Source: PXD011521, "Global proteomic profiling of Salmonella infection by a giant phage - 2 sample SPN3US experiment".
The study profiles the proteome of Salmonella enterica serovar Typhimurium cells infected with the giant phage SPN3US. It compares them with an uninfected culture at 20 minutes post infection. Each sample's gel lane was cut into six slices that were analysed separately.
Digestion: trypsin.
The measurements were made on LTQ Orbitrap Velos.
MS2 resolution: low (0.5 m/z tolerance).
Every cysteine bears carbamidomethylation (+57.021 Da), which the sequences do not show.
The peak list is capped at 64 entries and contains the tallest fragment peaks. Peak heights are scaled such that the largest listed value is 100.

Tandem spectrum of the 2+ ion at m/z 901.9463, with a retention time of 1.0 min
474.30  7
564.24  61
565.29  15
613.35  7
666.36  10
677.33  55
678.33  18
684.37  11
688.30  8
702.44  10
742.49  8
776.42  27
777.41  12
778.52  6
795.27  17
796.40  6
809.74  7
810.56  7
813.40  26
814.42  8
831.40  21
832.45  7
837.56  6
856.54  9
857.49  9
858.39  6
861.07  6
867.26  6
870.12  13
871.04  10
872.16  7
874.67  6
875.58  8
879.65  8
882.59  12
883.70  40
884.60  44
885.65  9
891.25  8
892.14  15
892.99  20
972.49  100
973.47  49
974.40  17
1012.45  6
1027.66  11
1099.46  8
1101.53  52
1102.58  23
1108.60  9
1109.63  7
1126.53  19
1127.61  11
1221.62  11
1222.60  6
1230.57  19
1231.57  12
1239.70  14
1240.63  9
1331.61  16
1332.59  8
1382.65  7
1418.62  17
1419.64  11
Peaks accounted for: 564.24 = y4+, 565.29 = y4+ 13C, 666.36 = y11++, 677.33 = y5+, 678.33 = y5+ 13C, 684.37 = b7-H2O+, 702.44 = b7+, 776.42 = y6+, 777.41 = y6+ 13C, 813.40 = b8-H2O+, 814.42 = b8-H2O+ 13C, 831.40 = b8+, 832.45 = b8+ 13C, 857.49 = y7-H2O+, 875.58 = y7+, 892.99 = parent-H2O++, 972.49 = y8+, 973.47 = y8+ 13C, 1027.66 = b10+, 1101.53 = y9+, 1102.58 = y9+ 13C, 1108.60 = b11-H2O+, 1109.63 = b11-H2O+ 13C, 1126.53 = b11+, 1127.61 = b11+ 13C, 1221.62 = b12-H2O+, 1222.60 = b12-H2O+ 13C, 1230.57 = y10+, 1231.57 = y10+ 13C, 1239.70 = b12+, 1240.63 = b12+ 13C, 1331.61 = y11+, 1332.59 = y11+ 13C, 1382.65 = b13-NH3+, 1418.62 = y12+, 1419.64 = y12+ 13C
Interpretation: LASLSTEEPVVICNDR (0.99)
Elemental formula: C75H127N21O28S | Bonds covered: 9 of 15 | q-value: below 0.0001 | Measured neutral mass: 1801.878 Da